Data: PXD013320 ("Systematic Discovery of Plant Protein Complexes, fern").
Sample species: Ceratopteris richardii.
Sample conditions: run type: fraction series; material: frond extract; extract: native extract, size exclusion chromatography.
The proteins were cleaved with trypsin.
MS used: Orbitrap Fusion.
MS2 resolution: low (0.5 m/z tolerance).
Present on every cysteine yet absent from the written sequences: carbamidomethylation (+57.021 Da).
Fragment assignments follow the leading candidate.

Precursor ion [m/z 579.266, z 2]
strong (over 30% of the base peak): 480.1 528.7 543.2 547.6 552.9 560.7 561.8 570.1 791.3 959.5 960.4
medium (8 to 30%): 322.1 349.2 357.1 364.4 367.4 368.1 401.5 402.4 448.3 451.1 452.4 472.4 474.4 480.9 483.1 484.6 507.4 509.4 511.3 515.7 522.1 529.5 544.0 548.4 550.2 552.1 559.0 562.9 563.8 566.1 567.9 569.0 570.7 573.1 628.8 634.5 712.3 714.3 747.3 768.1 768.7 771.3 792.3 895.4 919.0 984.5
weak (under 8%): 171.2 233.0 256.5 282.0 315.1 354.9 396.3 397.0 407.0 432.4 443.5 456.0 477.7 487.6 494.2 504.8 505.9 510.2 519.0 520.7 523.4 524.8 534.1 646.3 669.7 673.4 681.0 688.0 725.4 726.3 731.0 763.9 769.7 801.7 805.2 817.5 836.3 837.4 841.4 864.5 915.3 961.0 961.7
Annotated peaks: 322.1 (y2 +M[Oxidation]R); 451.1 (y3 +E); 566.1 (y4 +D); 791.3 (y6 +PQ); 959.5 (y8 +PA); 480.1 (y8 2+); 528.7 (y9 2+ +P); 367.4 (b4); 836.3 (b8); 349.2 (b4-H2O); 171.2 (a2); 570.1 (precursor-H2O 2+); 792.3 (y6 isotope); 960.4 (y8 isotope)
Sequences that fit: {"TPPAPQDEM[Oxidation]R": "99%"}
Modified residues: oxidation on M9
Molecular formula: C47H76N14O18S
Backbone bonds with an ion: 6 of 9